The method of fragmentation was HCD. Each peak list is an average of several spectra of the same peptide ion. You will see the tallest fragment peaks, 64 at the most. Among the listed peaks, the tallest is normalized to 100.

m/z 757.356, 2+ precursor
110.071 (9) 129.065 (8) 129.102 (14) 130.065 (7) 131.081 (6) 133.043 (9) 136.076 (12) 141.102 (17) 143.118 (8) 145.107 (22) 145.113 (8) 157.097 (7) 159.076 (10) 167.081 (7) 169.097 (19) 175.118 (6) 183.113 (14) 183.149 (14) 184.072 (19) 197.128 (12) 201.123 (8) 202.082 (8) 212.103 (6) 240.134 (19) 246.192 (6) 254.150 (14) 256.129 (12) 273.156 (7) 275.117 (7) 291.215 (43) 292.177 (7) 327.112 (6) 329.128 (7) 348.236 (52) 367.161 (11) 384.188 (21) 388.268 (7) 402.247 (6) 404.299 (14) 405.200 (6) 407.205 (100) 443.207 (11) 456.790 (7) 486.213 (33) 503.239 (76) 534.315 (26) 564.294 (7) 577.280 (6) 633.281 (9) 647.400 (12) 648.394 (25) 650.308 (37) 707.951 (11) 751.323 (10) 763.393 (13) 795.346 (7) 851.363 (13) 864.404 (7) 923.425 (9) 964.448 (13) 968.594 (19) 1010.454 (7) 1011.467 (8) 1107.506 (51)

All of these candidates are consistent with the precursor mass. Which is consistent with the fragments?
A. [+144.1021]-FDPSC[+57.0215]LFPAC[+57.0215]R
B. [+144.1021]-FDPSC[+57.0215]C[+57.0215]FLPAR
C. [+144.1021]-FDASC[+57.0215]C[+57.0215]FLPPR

Answer: A, [+144.1021]-FDPSC[+57.0215]LFPAC[+57.0215]R. Compare the matched b and y ions: 12 for A, 8 for B and 4 for C.

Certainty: firm
Peaks accounted for: 175.118 is y1, 503.239 is y4, 650.308 is y5, 763.393 is y6, 923.425 is y7, 1010.454 is y8, 1107.506 is y9, 292.177 is b1, 407.205 is b2, 751.323 is b5, 864.404 is b6, 1011.467 is b7, 486.213 is y4-NH3, 633.281 is y5-NH3, 329.128 is int. PAC[+57.0215], 133.043 is immonium C(cam), 145.107 is tag ion